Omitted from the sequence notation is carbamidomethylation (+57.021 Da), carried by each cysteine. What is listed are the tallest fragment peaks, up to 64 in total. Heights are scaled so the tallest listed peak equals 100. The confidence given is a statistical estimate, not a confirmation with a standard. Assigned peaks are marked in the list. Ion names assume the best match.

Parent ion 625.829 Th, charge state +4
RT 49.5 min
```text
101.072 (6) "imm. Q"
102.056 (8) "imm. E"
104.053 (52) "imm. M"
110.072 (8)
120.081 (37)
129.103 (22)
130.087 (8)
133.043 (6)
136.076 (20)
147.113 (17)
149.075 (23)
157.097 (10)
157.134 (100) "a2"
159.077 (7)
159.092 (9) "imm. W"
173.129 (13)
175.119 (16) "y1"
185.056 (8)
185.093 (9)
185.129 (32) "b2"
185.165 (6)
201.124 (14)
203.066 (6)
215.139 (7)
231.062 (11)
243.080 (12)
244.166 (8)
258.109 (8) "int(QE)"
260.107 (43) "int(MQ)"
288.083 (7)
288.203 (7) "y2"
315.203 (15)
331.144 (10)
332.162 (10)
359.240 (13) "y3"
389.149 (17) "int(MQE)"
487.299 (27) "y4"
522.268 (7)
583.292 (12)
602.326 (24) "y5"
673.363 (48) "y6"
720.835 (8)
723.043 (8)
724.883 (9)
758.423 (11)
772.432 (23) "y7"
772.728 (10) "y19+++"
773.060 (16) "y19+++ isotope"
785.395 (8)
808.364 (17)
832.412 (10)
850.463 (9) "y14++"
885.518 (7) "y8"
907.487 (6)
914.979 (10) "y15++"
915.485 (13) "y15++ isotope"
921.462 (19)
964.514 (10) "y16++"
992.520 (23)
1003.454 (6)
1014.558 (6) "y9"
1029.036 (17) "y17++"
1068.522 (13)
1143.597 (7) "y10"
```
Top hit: AIMQEVEWNKKEEIVADQALR
ID confidence: confident
Modifications: none | Molecular formula: C109H178N30O35S | Theoretical neutral mass: 2499.2792 Da | Bonds covered: 15 of 20 | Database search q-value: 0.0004

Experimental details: Sample: Actinia fragacea. Proteins were digested with trypsin. Fragmentation: HCD; instrument: Q Exactive HF.